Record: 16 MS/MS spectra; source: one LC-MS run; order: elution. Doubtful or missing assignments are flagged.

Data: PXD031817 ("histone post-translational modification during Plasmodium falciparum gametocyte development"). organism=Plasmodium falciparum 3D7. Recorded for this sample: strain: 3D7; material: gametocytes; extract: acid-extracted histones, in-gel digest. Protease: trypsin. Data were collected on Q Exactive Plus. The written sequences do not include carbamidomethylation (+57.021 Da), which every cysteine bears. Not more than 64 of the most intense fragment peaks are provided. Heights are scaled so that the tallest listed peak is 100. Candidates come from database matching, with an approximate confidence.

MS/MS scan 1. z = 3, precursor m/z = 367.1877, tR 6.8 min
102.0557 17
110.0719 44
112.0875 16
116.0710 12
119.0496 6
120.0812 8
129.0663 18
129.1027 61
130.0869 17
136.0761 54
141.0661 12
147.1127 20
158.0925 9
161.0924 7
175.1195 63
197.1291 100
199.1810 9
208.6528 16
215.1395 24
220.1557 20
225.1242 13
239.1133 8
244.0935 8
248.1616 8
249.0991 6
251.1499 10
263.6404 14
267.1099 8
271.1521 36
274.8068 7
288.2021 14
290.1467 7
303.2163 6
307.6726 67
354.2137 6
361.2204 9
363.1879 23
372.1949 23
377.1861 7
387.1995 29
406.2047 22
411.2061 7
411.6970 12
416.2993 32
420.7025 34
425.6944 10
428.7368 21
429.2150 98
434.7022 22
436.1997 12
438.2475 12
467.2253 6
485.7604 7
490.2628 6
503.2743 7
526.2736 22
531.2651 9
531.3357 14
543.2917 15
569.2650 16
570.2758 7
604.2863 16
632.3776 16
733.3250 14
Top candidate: ELNEAPRDR, probability 0.98
Matched intensity: 34%
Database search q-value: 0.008
From protein: 60S ribosomal protein L12, putative (PF3D7_0517000, Q8I3T8)
Position in protein: 84-92
Fragment assignments:
- 102.0557: a_1+
- 112.0875: Imm-R-NH3
- 158.0925: y_1-NH3+
- 175.1195: y_1+
- 215.1395: a_2+
- 225.1242: b_2-H2O+
- 263.6404: y_4-NH3++
- 290.1467: y_2+
- 307.6726: y_5++
- 363.1879: y_6-H2O++
- 372.1949: y_6++
- 420.7025: y_7-NH3++
- 429.2150: y_7++
- 485.7604: y_8++
- 526.2736: y_4-NH3+

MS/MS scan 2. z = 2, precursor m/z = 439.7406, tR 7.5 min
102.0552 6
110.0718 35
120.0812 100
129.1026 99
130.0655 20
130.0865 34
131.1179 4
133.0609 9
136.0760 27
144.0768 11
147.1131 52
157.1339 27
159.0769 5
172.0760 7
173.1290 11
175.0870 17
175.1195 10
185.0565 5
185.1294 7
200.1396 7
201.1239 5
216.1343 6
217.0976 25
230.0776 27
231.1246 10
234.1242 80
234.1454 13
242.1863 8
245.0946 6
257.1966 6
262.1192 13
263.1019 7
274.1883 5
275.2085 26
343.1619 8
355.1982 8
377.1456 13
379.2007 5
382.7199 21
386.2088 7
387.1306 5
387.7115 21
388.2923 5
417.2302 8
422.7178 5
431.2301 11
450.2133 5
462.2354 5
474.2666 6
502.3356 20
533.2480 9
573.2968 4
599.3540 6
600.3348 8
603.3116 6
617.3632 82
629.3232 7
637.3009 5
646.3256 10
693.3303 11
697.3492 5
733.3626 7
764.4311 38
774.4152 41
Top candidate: NFDNIKK, probability 0.95
Matched intensity: 60%
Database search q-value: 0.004
Fragment assignments:
- 120.0812: Imm-F
- 129.1026: y_1-H2O+
- 130.0865: y_1-NH3+
- 147.1131: y_1+
- 230.0776: DN internal
- 234.1242: a_2+
- 242.1863: IK internal
- 245.0946: b_2-NH3+
- 257.1966: y_2-H2O+
- 262.1192: b_2+
- 263.1019: FD internal
- 275.2085: y_2+
- 343.1619: DNI internal
- 377.1456: b_3+
- 382.7199: y_6++
- 388.2923: y_3+
- 431.2301: prec-NH3++
- 502.3356: y_4+
- 599.3540: y_5-H2O+
- 600.3348: y_5-NH3+
- 617.3632: y_5+
- 764.4311: y_6+

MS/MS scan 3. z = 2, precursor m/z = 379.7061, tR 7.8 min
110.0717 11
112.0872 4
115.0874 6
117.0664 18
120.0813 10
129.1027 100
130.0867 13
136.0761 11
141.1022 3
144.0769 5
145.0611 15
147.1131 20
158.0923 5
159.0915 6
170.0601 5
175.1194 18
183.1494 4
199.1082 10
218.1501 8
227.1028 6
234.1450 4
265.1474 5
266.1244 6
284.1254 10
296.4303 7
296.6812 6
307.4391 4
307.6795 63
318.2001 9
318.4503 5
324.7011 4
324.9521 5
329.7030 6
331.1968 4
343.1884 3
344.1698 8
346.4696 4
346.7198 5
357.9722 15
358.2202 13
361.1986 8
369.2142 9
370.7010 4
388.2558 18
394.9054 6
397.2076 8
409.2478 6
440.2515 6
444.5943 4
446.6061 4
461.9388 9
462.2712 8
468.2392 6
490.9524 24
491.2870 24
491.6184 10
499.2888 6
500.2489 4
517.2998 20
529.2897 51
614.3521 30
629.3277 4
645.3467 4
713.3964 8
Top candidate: GSPEGLAK, probability 0.85
Matched intensity: 45%
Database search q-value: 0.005
From protein: CST complex subunit STN1 (PF3D7_1132300, Q8II42)
Position in protein: 32-39
Fragment assignments:
- 117.0664: a_2+
- 129.1027: y_1-H2O+
- 130.0867: y_1-NH3+
- 145.0611: b_2+
- 147.1131: y_1+
- 218.1501: y_2+
- 284.1254: PEG internal
- 307.6795: y_6++
- 370.7010: prec-H2O++
- 388.2558: y_4+
- 397.2076: PEGL internal
- 499.2888: y_5-H2O+
- 517.2998: y_5+
- 614.3521: y_6+

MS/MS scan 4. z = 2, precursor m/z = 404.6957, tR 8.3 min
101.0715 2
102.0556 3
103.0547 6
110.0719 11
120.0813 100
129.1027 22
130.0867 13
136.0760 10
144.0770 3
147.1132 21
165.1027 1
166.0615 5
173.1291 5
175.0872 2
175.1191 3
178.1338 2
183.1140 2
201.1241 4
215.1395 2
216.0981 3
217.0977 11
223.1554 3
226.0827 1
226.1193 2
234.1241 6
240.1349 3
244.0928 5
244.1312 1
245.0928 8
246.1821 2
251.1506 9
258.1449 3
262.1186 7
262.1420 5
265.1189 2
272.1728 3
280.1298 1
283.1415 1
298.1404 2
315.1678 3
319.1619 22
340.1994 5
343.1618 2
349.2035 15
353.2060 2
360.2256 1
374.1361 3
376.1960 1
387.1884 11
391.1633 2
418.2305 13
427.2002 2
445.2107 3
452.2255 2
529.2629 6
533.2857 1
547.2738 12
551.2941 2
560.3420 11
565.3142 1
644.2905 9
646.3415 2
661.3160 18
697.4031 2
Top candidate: FNEVGDK, probability 0.98
Matched intensity: 63%
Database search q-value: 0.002
From protein: Protein disulfide-isomerase (PF3D7_0827900, C0H4Y6)
Position in protein: 176-182
Fragment assignments:
- 102.0556: Imm-E
- 120.0813: Imm-F
- 129.1027: y_1-H2O+
- 130.0867: y_1-NH3+
- 147.1132: y_1+
- 216.0981: NE-CO internal
- 226.0827: NE-H2O internal
- 234.1241: a_2+
- 244.0928: NE internal
- 244.1312: y_2-H2O+
- 245.0928: b_2-NH3+
- 262.1186: b_2+
- 262.1420: y_2+
- 319.1619: y_3+
- 343.1618: NEV internal
- 374.1361: b_3-NH3+
- 391.1633: b_3+
- 418.2305: y_4+
- 529.2629: y_5-H2O+
- 547.2738: y_5+
- 644.2905: y_6-NH3+
- 661.3160: y_6+

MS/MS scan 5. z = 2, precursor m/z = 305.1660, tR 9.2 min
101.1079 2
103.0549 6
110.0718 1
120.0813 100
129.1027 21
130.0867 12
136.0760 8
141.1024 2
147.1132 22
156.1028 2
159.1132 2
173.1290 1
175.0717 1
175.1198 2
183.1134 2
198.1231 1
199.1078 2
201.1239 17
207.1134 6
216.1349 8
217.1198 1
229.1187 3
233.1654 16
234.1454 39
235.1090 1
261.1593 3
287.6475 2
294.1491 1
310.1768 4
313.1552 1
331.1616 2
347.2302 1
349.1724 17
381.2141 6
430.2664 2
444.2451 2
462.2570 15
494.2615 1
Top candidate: unassigned

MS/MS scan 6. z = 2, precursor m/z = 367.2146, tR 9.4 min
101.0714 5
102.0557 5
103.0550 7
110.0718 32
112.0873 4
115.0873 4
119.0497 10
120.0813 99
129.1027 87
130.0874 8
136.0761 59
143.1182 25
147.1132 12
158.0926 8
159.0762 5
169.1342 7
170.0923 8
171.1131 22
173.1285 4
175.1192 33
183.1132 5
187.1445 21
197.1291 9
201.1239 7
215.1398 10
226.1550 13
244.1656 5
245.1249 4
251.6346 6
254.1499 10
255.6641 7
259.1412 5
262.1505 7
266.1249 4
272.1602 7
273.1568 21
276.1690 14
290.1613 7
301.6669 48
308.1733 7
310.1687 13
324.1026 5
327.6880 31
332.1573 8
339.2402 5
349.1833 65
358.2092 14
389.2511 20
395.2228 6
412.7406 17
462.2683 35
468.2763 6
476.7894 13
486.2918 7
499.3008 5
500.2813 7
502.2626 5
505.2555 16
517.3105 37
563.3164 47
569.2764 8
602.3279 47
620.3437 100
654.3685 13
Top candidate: LGTLSSR, probability 0.95
Matched intensity: 40%
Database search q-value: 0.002
From protein: 60S ribosomal protein L13, putative (PF3D7_1004000, Q8IJZ7)
Position in protein: 137-143
Fragment assignments:
- 112.0873: Imm-R-NH3
- 143.1182: a_2+
- 158.0926: y_1-NH3+
- 159.0762: GT internal
- 171.1131: b_2+
- 173.1285: LS-CO internal
- 175.1192: y_1+
- 183.1132: LS-H2O internal
- 187.1445: TL-CO internal
- 197.1291: TL-H2O internal
- 201.1239: LS internal
- 215.1398: TL internal
- 244.1656: a_3+
- 245.1249: y_2-NH3+
- 254.1499: b_3-H2O+
- 262.1505: y_2+
- 272.1602: b_3+
- 273.1568: y_5-H2O++
- 301.6669: y_6-H2O++
- 332.1573: y_3-NH3+
- 349.1833: y_3+
- 358.2092: prec-H2O++
- 462.2683: y_4+
- 563.3164: y_5+
- 602.3279: y_6-H2O+

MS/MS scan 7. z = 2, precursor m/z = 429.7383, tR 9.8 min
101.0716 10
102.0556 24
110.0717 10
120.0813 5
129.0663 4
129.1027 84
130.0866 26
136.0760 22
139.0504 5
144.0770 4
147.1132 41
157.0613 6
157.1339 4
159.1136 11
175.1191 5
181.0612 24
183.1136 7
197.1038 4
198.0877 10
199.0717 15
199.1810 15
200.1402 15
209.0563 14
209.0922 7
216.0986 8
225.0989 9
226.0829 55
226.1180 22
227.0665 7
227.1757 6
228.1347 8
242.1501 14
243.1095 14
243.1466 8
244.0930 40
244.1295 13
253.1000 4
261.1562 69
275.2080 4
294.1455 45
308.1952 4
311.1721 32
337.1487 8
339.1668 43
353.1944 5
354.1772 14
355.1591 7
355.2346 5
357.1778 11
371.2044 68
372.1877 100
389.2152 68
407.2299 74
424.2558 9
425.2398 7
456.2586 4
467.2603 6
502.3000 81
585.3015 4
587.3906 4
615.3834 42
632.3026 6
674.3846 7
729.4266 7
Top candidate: ENLIQNK, probability 0.95
Matched intensity: 67%
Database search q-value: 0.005
From protein: 26S proteasome regulatory subunit RPN2, putative (PF3D7_1466300, Q8IKH3)
Position in protein: 328-334
Fragment assignments:
- 101.0716: Imm-Q
- 102.0556: a_1+
- 129.1027: y_1-H2O+
- 130.0866: y_1-NH3+
- 147.1132: y_1+
- 199.1810: LI-CO internal
- 200.1402: NL-CO internal
- 216.0986: a_2+
- 226.0829: b_2-H2O+
- 227.0665: b_2-NH3+
- 227.1757: LI internal
- 228.1347: NL internal
- 242.1501: IQ internal
- 243.1095: QN internal
- 243.1466: y_2-H2O+
- 244.0930: b_2+
- 244.1295: y_2-NH3+
- 261.1562: y_2+
- 308.1952: y_5++
- 339.1668: b_3-H2O+
- 355.2346: LIQ internal
- 357.1778: b_3+
- 371.2044: y_3-H2O+
- 372.1877: y_3-NH3+
- 389.2152: y_3+
- 502.3000: y_4+
- 615.3834: y_5+
- 729.4266: y_6+

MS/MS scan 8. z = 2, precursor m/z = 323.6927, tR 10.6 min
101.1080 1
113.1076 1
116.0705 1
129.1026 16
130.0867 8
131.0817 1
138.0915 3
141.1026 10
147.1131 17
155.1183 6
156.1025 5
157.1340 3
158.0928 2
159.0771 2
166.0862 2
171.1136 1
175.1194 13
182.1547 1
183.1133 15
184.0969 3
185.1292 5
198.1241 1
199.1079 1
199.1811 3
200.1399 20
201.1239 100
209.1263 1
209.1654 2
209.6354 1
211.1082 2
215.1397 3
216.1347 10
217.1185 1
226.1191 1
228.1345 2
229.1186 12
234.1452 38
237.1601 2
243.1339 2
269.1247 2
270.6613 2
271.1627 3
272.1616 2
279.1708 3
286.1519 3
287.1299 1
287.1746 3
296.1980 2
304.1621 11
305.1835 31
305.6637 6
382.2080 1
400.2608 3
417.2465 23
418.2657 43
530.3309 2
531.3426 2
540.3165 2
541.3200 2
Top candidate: unidentified

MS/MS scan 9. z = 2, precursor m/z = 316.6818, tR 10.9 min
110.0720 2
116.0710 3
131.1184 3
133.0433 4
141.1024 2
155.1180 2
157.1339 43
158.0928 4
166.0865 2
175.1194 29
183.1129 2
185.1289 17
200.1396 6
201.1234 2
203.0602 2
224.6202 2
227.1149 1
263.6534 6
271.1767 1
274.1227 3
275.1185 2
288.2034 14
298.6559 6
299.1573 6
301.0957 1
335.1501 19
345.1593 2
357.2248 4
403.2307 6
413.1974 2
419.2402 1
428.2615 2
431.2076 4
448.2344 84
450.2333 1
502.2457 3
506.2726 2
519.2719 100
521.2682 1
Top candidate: no confident match

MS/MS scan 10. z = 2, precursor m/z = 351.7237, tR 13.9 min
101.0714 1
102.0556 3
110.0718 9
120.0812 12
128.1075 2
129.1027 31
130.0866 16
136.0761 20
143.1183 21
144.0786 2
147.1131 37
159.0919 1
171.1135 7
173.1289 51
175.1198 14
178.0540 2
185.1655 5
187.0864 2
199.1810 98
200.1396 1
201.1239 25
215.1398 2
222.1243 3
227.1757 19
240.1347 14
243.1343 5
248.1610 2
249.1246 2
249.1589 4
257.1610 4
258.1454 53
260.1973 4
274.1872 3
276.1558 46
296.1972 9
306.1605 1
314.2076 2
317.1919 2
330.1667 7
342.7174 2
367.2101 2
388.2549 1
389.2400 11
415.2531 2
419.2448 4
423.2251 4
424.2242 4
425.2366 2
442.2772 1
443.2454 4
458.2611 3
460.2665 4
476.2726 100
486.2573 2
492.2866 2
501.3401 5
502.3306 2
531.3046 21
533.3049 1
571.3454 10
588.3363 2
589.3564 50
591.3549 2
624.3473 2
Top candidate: none found

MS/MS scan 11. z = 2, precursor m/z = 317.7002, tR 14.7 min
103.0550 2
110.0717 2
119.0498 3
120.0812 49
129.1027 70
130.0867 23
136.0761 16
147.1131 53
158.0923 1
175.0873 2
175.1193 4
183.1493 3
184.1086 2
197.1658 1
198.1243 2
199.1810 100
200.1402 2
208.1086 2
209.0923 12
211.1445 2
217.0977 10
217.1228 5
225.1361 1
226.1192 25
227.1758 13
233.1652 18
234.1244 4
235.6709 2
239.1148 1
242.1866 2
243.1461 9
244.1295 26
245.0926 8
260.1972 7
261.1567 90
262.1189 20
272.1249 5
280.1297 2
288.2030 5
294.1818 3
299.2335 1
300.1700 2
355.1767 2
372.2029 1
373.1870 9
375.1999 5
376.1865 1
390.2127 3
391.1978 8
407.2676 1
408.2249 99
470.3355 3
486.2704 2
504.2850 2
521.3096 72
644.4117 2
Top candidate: unidentified

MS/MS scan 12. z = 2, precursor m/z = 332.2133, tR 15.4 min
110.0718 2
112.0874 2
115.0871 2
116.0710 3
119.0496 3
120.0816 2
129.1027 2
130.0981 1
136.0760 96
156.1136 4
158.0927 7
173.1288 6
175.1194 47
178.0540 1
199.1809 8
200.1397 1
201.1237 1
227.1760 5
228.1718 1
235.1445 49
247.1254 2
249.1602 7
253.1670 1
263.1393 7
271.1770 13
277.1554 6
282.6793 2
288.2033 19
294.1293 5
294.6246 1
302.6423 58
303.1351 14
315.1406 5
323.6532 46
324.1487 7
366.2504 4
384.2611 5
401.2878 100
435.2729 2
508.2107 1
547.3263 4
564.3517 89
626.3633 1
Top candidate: no peptide assigned

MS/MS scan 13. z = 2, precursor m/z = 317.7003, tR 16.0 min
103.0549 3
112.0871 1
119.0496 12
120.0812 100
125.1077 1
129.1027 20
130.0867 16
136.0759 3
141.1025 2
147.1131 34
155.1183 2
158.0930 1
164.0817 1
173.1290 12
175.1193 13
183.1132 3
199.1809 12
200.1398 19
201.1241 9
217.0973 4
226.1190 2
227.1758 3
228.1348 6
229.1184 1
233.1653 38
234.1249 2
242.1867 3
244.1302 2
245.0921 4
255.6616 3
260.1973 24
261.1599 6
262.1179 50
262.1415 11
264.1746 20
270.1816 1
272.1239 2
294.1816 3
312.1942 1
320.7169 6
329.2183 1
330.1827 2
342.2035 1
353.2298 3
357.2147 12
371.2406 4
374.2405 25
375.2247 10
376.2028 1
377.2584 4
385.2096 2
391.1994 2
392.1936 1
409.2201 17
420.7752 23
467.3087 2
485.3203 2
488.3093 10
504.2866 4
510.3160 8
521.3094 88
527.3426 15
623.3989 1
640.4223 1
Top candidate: unassigned

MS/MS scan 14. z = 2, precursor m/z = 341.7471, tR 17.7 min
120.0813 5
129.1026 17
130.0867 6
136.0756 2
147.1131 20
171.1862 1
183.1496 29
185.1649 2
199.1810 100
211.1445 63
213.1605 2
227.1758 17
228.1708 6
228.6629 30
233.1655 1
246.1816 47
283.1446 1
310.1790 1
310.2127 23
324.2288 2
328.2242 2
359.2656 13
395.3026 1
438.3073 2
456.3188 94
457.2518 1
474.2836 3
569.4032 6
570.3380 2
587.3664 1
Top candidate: none found

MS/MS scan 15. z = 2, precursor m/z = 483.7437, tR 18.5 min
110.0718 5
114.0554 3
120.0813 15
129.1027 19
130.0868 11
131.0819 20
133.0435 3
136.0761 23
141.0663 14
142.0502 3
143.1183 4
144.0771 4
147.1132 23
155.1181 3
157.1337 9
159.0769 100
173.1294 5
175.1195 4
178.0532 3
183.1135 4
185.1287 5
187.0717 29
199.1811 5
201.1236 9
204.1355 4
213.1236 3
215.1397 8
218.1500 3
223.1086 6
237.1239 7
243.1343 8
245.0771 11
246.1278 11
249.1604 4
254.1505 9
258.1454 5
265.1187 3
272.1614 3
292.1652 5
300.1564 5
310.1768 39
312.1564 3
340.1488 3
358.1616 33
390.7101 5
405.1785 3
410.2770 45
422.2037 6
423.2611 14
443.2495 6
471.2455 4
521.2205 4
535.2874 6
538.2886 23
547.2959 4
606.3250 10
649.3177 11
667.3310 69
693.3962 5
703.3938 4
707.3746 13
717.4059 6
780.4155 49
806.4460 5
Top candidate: DAIEDIYK, probability 0.95
Matched intensity: 65%
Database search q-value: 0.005
From protein: Proteasome subunit alpha type-3, putative (PF3D7_0317000, O77396)
Position in protein: 191-198
Fragment assignments:
- 129.1027: y_1-H2O+
- 130.0868: y_1-NH3+
- 136.0761: Imm-Y
- 147.1132: y_1+
- 157.1337: AI-CO internal
- 159.0769: a_2+
- 185.1287: AI internal
- 187.0717: b_2+
- 215.1397: IE-CO internal
- 243.1343: IE internal
- 245.0771: ED internal
- 272.1614: a_3+
- 292.1652: y_2-H2O+
- 300.1564: b_3+
- 310.1768: y_2+
- 340.1488: IED-H2O internal
- 358.1616: IED internal
- 390.7101: y_6++
- 423.2611: y_3+
- 471.2455: IEDI internal
- 538.2886: y_4+
- 649.3177: y_5-H2O+
- 667.3310: y_5+
- 780.4155: y_6+

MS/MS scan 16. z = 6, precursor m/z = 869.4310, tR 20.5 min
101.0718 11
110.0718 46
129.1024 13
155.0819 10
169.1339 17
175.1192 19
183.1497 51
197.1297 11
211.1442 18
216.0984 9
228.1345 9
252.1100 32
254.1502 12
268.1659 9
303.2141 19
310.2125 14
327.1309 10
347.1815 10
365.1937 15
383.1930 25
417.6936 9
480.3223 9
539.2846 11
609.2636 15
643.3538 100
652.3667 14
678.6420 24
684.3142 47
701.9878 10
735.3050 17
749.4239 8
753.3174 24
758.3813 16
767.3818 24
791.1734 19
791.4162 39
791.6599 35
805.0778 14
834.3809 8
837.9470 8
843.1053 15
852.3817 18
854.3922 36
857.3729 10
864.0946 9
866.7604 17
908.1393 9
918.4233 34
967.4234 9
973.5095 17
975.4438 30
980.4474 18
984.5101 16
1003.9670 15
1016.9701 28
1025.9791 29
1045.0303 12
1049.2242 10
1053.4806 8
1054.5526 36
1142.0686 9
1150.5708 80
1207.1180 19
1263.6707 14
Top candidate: no peptide assigned